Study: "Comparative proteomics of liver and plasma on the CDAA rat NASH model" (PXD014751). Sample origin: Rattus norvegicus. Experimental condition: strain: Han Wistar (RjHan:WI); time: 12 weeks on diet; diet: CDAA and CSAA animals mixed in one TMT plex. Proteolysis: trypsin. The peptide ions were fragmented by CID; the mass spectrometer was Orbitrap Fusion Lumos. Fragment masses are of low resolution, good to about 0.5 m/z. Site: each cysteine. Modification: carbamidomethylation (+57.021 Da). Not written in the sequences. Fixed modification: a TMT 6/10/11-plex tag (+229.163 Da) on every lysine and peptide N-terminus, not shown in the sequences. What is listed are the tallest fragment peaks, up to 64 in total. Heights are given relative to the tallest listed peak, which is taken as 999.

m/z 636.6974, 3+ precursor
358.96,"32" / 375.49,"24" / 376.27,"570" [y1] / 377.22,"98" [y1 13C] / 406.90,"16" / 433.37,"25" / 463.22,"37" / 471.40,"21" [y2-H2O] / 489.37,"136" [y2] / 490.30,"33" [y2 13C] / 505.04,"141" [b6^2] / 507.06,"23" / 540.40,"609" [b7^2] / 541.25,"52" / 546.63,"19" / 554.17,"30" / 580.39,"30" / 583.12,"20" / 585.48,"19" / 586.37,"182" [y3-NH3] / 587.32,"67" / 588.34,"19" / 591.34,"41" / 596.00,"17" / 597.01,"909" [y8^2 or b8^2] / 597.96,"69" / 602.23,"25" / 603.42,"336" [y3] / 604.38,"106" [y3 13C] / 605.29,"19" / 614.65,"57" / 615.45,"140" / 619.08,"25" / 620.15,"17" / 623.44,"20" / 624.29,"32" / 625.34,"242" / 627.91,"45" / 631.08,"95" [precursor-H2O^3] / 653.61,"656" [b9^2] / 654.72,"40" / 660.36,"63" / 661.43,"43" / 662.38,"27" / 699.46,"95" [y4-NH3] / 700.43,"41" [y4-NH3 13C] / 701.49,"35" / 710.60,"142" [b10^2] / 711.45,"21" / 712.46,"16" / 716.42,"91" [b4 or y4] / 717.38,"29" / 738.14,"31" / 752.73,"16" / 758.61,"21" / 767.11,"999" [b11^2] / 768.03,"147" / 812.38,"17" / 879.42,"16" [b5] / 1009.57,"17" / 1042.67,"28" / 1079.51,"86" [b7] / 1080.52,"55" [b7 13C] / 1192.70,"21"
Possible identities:
1. QTQEYEALLNIK | 99%
Error: -3.5 ppm
Matched intensity: 76%
Cleavages seen: 6 of 11
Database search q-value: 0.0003
Protein match: Keratin, type I cytoskeletal 18 (Krt18, Q5BJY9)
Location: 352-363